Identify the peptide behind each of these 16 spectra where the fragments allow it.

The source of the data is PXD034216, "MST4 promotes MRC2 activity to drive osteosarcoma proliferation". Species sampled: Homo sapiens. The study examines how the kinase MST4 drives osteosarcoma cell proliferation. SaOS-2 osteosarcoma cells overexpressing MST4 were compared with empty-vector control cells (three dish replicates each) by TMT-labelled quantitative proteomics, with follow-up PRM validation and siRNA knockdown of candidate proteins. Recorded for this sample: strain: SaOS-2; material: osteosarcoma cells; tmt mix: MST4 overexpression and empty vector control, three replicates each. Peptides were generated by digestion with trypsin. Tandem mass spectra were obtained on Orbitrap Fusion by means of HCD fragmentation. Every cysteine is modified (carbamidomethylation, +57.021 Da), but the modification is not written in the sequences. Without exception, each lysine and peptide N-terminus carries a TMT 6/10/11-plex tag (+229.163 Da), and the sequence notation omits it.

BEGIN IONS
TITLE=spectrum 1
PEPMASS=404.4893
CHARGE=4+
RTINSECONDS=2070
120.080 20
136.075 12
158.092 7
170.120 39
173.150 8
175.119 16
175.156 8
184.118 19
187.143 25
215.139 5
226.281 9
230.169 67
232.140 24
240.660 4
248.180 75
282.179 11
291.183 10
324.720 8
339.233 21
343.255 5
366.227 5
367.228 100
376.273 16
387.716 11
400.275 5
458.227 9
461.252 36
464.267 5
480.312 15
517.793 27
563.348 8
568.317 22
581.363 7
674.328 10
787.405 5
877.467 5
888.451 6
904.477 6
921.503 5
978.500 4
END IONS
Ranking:
- HLTQAVCTVK (fairly confident, 85%)
Precursor mass error: -3.0 ppm | From protein: Oxysterol-binding protein-related protein 1 (OSBPL1A, Q9BXW6) | Organism: Homo sapiens
Matched peaks: 367.228 -> b1, 230.169 -> whole tag, 517.793 -> y7²⁺, 568.317 -> y8²⁺, 339.233 -> a1, 184.118 -> b1²⁺, 376.273 -> y1, 480.312 -> b2, 282.179 -> b3-H2O²⁺, 291.183 -> b3²⁺, 563.348 -> b3-H2O, 581.363 -> b3, 240.660 -> b2²⁺

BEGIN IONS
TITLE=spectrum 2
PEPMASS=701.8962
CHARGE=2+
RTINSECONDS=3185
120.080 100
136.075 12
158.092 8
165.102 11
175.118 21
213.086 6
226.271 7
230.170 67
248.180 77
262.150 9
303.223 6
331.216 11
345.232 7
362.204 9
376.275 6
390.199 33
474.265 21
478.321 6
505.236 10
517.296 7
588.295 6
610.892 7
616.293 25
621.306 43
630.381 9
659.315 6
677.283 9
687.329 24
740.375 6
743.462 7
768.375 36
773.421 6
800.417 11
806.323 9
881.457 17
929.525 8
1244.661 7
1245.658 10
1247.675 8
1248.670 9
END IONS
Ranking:
- TWLLADEGLR (fairly confident, 90%)
Precursor mass error: -2.9 ppm | From protein: RNA polymerase II-associated protein 1 (RPAP1, Q9BWH6) | Organism: Homo sapiens
Matched peaks: 230.170 -> whole tag, 175.118 -> y1, 474.265 -> y4, 331.216 -> b1, 630.381 -> b3, 929.525 -> b6, 158.092 -> y1-NH3, 517.296 -> b2, 743.462 -> b4, 303.223 -> a1

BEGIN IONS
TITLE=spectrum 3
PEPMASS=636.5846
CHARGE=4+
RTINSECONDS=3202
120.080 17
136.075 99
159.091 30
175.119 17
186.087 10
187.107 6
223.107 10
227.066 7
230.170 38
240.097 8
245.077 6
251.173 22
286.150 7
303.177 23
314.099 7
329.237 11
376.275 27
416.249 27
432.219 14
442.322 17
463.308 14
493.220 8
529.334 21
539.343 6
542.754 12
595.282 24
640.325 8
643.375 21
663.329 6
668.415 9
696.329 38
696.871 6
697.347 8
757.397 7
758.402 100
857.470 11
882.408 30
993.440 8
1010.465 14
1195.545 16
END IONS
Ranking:
- NGECHSAVIQAVEDLDLSK (fairly confident, 90%)
Precursor mass error: -0.4 ppm | From protein: Small subunit processome component 20 homolog (UTP20, O75691) | Organism: Homo sapiens
Matched peaks: 230.170 -> whole tag, 376.275 -> y1, 463.308 -> y2, 542.754 -> b8²⁺, 493.220 -> b7²⁺, 663.329 -> b10²⁺

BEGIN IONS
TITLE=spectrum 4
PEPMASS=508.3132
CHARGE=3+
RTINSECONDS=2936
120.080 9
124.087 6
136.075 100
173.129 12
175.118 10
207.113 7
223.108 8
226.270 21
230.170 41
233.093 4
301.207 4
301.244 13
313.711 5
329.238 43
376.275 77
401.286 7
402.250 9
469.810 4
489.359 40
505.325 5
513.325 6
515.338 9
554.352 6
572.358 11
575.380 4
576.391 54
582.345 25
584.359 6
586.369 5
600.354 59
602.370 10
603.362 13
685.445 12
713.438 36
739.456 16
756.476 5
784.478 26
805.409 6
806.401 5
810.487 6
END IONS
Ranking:
- VPSSLAYSLK (confident, 99%)
Precursor mass error: +0.4 ppm | From protein: Inner centromere protein (INCENP, Q9NQS7) | Organism: Homo sapiens
Matched peaks: 136.075 -> immonium Y, 376.275 -> y1, 600.354 -> b4, 576.391 -> y3, 329.238 -> b1, 230.170 -> whole tag, 489.359 -> y2, 713.438 -> b5, 784.478 -> b6, 582.345 -> b4-H2O, 739.456 -> y4, 301.244 -> a1, 685.445 -> a5, 572.358 -> a4, 513.325 -> b3, 810.487 -> y5, 756.476 -> a6

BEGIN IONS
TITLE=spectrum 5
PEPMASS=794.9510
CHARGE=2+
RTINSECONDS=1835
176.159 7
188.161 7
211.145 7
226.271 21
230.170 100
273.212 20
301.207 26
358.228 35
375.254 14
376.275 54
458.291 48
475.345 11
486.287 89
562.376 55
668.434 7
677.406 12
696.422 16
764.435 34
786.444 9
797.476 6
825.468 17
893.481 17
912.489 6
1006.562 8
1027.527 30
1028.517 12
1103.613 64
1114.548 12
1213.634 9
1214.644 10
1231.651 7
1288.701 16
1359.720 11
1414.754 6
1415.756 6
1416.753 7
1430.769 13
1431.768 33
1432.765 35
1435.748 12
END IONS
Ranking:
- AGQPLESDSVK (confident, 99%)
Precursor mass error: +0.0 ppm | From protein: TBC1 domain family member 24 (TBC1D24, Q9ULP9) | Organism: Homo sapiens
Matched peaks: 230.170 -> whole tag, 486.287 -> b3, 1103.613 -> y8, 562.376 -> y3, 376.275 -> y1, 458.291 -> a3, 358.228 -> b2, 764.435 -> y5, 1027.527 -> b8, 301.207 -> b1, 273.212 -> a1, 893.481 -> y6, 825.468 -> b6, 1288.701 -> y10, 696.422 -> b5, 677.406 -> y4, 1114.548 -> b9, 475.345 -> y2, 1214.644 -> y9-NH3, 786.444 -> p-NH3²⁺, 1213.634 -> b10, 1006.562 -> y7, 668.434 -> a5, 211.145 -> int. PL, 797.476 -> a6, 912.489 -> b7

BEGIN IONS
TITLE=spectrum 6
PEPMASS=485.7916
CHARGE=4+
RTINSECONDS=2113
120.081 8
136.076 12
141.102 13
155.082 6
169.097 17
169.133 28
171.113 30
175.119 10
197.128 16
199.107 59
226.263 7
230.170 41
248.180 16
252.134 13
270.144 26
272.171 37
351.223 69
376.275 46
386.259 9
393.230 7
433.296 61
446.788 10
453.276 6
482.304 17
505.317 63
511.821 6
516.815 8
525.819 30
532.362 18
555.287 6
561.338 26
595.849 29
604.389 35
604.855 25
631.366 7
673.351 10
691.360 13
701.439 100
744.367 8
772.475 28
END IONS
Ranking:
- KASFASASAEVGK (confident, 99%)
Precursor mass error: +1.3 ppm | From protein: Ribosomal RNA-processing protein 8 (RRP8, O43159) | Organism: Homo sapiens
Matched peaks: 433.296 -> y2, 376.275 -> y1, 230.170 -> whole tag, 525.819 -> b6²⁺, 595.849 -> b8-H2O²⁺, 561.338 -> b7²⁺, 604.855 -> b8²⁺, 532.362 -> y3, 482.304 -> b5²⁺, 446.788 -> b4²⁺, 516.815 -> b6-H2O²⁺, 120.081 -> immonium F, 631.366 -> b9-H2O²⁺

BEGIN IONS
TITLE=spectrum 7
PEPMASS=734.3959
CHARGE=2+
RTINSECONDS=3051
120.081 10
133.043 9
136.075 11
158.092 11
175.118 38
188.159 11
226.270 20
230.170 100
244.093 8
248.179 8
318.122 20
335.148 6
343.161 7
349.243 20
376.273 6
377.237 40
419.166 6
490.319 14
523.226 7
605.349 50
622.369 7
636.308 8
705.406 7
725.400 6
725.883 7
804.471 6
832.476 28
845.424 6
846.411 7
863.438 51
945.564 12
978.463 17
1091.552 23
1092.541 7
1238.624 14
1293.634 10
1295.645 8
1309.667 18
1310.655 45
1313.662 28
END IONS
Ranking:
- FIDQVLSTCR (confident, 99%)
Precursor mass error: +1.2 ppm | From protein: Protein prenyltransferase alpha subunit repeat-containing protein 1 (PTAR1, Q7Z6K3) | Organism: Homo sapiens
Matched peaks: 230.170 -> whole tag, 863.438 -> y7, 605.349 -> b3, 377.237 -> b1, 175.118 -> y1, 832.476 -> b5, 1091.552 -> y9, 318.122 -> y2-NH3, 349.243 -> a1, 978.463 -> y8, 490.319 -> b2, 945.564 -> b6, 158.092 -> y1-NH3, 120.081 -> immonium F, 133.043 -> immonium C(cam), 244.093 -> int. DQ, 636.308 -> y5, 846.411 -> y7-NH3, 725.883 -> p-NH3²⁺, 523.226 -> y4, 343.161 -> int. DQV, 419.166 -> y3-NH3, 335.148 -> y2, 845.424 -> y7-H2O

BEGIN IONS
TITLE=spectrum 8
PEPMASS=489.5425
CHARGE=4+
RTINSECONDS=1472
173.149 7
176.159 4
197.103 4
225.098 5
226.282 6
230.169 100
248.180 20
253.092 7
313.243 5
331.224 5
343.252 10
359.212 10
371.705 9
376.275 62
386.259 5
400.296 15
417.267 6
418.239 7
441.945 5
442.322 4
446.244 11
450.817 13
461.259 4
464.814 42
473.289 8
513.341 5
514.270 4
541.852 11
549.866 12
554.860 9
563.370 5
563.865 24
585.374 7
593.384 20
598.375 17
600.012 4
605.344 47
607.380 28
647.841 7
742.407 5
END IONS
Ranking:
- IVKEPTSHDNK (confident, 99%)
Precursor mass error: -2.4 ppm | From protein: E3 SUMO-protein ligase RanBP2 (RANBP2, P49792) | Organism: Homo sapiens
Matched peaks: 230.169 -> whole tag, 376.275 -> y1, 605.344 -> y3, 464.814 -> b4²⁺, 607.380 -> b7²⁺, 563.865 -> b6²⁺, 598.375 -> b7-H2O²⁺, 400.296 -> b3²⁺, 343.252 -> b1, 371.705 -> y4²⁺, 554.860 -> b6-H2O²⁺, 473.289 -> y2-NH3, 253.092 -> int. HD, 225.098 -> int. SH, 742.407 -> y4, 513.341 -> b5²⁺, 197.103 -> int. SH-CO, 514.270 -> y7²⁺, 442.322 -> b2

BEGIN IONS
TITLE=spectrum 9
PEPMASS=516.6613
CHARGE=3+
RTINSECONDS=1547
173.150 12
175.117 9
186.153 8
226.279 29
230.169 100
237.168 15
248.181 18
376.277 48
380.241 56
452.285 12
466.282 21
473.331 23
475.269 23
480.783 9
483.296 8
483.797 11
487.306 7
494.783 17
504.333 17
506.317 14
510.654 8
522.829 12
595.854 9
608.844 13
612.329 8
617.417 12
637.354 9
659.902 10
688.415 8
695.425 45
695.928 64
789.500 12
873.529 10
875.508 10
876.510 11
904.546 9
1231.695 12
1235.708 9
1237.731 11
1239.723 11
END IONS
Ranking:
- GKDATLQK (confident, 99%)
Precursor mass error: -2.0 ppm | From protein: Man(5)GlcNAc(2)-PP-dolichol translocation protein RFT1 (RFT1, Q96AA3) | Organism: Homo sapiens
Matched peaks: 230.169 -> whole tag, 380.241 -> b3²⁺, 376.277 -> y1, 466.282 -> b5²⁺, 504.333 -> y2, 617.417 -> y3, 789.500 -> y5, 522.829 -> b6²⁺, 510.654 -> p-H2O³⁺, 487.306 -> y2-NH3

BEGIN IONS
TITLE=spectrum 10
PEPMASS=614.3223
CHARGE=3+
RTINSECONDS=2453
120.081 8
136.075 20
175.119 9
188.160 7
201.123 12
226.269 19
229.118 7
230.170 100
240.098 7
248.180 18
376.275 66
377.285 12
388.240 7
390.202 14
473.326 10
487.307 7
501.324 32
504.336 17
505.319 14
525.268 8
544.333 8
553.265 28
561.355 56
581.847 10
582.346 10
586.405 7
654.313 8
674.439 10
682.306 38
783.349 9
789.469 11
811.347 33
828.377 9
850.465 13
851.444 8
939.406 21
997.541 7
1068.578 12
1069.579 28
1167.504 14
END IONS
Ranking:
- CYEEQLDLGQK (confident, 99%)
Precursor mass error: +0.4 ppm | From protein: Tetratricopeptide repeat protein 28 (TTC28, Q96AY4) | Organism: Homo sapiens
Matched peaks: 230.170 -> whole tag, 376.275 -> y1, 561.355 -> y3, 682.306 -> b3, 811.347 -> b4, 553.265 -> b2, 939.406 -> b5, 136.075 -> immonium Y, 504.336 -> y2, 390.202 -> b1, 201.123 -> int. LD-CO, 789.469 -> y5, 674.439 -> y4, 783.349 -> a4, 654.313 -> a3, 525.268 -> a2, 544.333 -> y3-NH3, 487.307 -> y2-NH3, 229.118 -> int. LD

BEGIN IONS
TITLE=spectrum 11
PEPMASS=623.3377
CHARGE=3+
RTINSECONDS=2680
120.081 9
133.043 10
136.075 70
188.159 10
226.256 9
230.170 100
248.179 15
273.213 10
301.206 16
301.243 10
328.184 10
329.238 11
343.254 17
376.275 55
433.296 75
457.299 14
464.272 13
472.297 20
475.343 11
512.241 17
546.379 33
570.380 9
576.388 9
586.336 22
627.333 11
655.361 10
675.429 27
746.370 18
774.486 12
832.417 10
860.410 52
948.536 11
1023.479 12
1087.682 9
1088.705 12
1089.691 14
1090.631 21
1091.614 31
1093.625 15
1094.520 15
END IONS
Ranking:
- IENCNYAVELGK (tentative, 50%)
- LENCNYAVELGK (tentative, 50%)
These differ only by I and L, which have the same mass.
Matched peaks (first sequence): 230.170 -> whole tag, 433.296 -> y2, 136.075 -> immonium Y, 376.275 -> y1, 860.410 -> b5, 546.379 -> y3, 675.429 -> y4, 586.336 -> b3, 472.297 -> b2, 746.370 -> b4, 343.254 -> b1, 1094.520 -> b7, 1023.479 -> b6, 774.486 -> y5, 133.043 -> immonium C(cam), 832.417 -> a5

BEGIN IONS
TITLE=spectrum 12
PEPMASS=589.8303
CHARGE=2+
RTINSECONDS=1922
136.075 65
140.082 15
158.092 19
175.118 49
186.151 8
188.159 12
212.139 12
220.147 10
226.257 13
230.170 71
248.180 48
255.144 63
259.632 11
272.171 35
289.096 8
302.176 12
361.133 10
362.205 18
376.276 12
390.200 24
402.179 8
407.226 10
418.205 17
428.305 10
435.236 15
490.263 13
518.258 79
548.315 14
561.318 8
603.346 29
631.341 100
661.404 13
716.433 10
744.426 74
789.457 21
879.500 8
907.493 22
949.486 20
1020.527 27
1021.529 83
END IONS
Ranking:
- CQIIYPR (confident, 99%)
Precursor mass error: -1.7 ppm | From protein: Pachytene checkpoint protein 2 homolog (TRIP13, Q15645) | Organism: Homo sapiens
Matched peaks: 631.341 -> b3, 518.258 -> b2, 744.426 -> b4, 230.170 -> whole tag, 136.075 -> immonium Y, 255.144 -> y2-NH3, 175.118 -> y1, 272.171 -> y2, 603.346 -> a3, 390.200 -> b1, 907.493 -> b5, 789.457 -> y6, 158.092 -> y1-NH3, 362.205 -> a1, 418.205 -> y3-NH3, 435.236 -> y3, 548.315 -> y4, 490.263 -> a2, 661.404 -> y5, 716.433 -> a4

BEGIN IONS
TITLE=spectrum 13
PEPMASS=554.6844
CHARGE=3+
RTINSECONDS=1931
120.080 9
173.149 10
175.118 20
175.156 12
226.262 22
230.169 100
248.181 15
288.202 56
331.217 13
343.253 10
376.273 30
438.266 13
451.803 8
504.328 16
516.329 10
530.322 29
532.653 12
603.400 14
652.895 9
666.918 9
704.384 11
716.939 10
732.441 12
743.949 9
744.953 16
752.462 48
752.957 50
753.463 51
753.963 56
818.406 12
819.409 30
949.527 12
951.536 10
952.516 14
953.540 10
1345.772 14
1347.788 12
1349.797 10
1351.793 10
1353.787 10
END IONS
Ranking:
- TLKEEVQK (fairly confident, 90%)
Precursor mass error: -1.1 ppm | From protein: Kinetochore protein NDC80 homolog (NDC80, O14777) | Organism: Homo sapiens
Matched peaks: 230.169 -> whole tag, 376.273 -> y1, 530.322 -> b5²⁺, 504.328 -> y2, 603.400 -> y3, 331.217 -> b1, 732.441 -> y4

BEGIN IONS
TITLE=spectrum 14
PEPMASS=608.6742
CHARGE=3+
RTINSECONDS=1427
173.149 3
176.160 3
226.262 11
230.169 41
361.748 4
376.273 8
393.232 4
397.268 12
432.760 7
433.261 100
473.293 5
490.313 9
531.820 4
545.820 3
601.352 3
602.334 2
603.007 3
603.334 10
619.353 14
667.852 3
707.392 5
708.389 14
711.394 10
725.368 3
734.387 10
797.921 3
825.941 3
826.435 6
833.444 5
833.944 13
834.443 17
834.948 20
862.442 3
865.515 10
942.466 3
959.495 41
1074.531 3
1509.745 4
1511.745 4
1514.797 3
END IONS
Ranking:
- YKDPQDENK (confident, 99%)
Precursor mass error: -1.4 ppm
Matched peaks: 433.261 -> b3²⁺, 230.169 -> whole tag, 959.495 -> y6, 619.353 -> y3, 603.334 -> b6²⁺, 865.515 -> b3, 734.387 -> y4, 490.313 -> y2, 376.273 -> y1, 707.392 -> y8-H2O²⁺, 473.293 -> y2-NH3, 393.232 -> b1, 1074.531 -> y7, 942.466 -> y6-NH3, 603.007 -> p-NH3³⁺, 862.442 -> y5, 545.820 -> b5²⁺, 667.852 -> b7²⁺, 601.352 -> y3-H2O, 602.334 -> y3-NH3

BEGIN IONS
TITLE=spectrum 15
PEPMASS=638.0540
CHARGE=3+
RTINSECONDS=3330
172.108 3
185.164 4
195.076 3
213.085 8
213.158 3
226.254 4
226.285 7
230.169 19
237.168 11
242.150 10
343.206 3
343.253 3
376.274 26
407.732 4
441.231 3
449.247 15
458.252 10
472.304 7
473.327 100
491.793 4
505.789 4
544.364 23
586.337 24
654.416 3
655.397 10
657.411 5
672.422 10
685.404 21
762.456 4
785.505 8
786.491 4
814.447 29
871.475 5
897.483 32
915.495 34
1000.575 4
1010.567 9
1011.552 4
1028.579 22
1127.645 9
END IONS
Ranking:
- IENVETLVLQAPK (confident, 99%)
Precursor mass error: -2.3 ppm | From protein: Kinesin-like protein KIF20A (KIF20A, O95235) | Organism: Homo sapiens
Matched peaks: 473.327 -> y2, 915.495 -> b6, 897.483 -> b6-H2O, 814.447 -> b5, 376.274 -> y1, 586.337 -> b3, 544.364 -> y3, 1028.579 -> b7, 685.404 -> b4, 230.169 -> whole tag, 237.168 -> y2²⁺, 672.422 -> y4, 655.397 -> y4-NH3, 242.150 -> int. LQ, 1127.645 -> b8, 1010.567 -> b7-H2O, 785.505 -> y5, 657.411 -> a4, 1011.552 -> b7-NH3, 185.164 -> int. LV-CO, 343.253 -> b1, 654.416 -> y4-H2O, 213.158 -> int. LV

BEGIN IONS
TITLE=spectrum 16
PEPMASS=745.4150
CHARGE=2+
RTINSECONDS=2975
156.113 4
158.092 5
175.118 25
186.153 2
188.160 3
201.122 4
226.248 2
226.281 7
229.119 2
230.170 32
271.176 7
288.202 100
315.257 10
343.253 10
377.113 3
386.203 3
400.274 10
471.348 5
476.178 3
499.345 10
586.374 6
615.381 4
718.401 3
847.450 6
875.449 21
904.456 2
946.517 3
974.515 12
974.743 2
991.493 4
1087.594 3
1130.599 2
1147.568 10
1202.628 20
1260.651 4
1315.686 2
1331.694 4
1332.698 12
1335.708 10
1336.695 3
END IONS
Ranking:
- LGVSCEVIDLR (confident, 99%)
Precursor mass error: -1.2 ppm | From protein: 2-oxoisovalerate dehydrogenase subunit beta, mitochondrial (BCKDHB, P21953) | Organism: Homo sapiens
Matched peaks: 288.202 -> y2, 230.170 -> whole tag, 175.118 -> y1, 875.449 -> b6, 1202.628 -> b9, 974.515 -> b7, 1147.568 -> y10, 499.345 -> b3, 343.253 -> b1, 400.274 -> b2, 315.257 -> a1, 271.176 -> y2-NH3, 847.450 -> a6, 586.374 -> b4, 158.092 -> y1-NH3, 471.348 -> a3, 201.122 -> int. EV-CO, 991.493 -> y8, 615.381 -> y5, 377.113 -> int. SCE, 1087.594 -> b8, 946.517 -> a7, 476.178 -> int. VSCE, 386.203 -> y3-NH3, 904.456 -> y7, 229.119 -> int. EV